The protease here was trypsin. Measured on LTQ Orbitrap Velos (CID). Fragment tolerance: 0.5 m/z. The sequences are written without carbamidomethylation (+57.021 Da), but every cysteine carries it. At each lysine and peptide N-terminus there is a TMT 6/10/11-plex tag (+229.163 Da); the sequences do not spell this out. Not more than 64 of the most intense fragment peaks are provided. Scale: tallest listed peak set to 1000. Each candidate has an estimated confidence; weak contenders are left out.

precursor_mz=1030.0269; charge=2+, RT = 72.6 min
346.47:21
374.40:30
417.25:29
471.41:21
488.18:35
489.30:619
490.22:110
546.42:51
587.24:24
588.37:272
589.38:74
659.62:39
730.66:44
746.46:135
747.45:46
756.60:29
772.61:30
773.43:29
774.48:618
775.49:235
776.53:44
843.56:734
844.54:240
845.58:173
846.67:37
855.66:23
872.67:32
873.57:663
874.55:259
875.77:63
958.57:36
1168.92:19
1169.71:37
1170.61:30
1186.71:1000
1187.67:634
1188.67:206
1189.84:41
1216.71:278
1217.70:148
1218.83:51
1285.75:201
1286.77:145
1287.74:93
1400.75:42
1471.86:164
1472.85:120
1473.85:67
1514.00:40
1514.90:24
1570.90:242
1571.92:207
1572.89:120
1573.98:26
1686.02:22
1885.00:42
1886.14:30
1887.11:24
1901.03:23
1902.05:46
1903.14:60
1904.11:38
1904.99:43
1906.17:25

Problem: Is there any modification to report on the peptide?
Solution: No reportable modification.

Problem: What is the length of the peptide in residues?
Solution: 17 residues in total.

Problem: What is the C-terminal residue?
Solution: Arginine, R.

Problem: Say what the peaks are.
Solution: y5 546.42 | y6 659.62 | y7 772.61 | y8 843.56 | y9 958.57 | y11 1186.71 | y12 1285.75 | y13 1471.86 | y15 1686.02 | b2 374.40 | b4 588.37 | b5 774.48 | b6 873.57 | b9 1216.71 | b10 1287.74 | b11 1400.75 | b12 1514.00 | b16 1885.00 | y11-NH3 1169.71 | b5-H2O 756.60 | b6-H2O 855.66 | a5 746.46 | y4 or b3 489.30 | y14 or b13 1570.90 | b4 isotope 589.38 | b5 isotope 775.49 | y8 isotope 844.54 | b6 isotope 874.55 | y11-NH3 isotope 1170.61 | y11 isotope 1187.67 | b9 isotope 1217.70 | y12 isotope 1286.77 | y13 isotope 1472.85 | b12 isotope 1514.90 | b16 isotope 1886.14

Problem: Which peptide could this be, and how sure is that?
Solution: GSDVWVPMDAILGGQER
Match confidence: near certain
Alternatives: none in contention

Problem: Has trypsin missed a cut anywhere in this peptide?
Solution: There are none.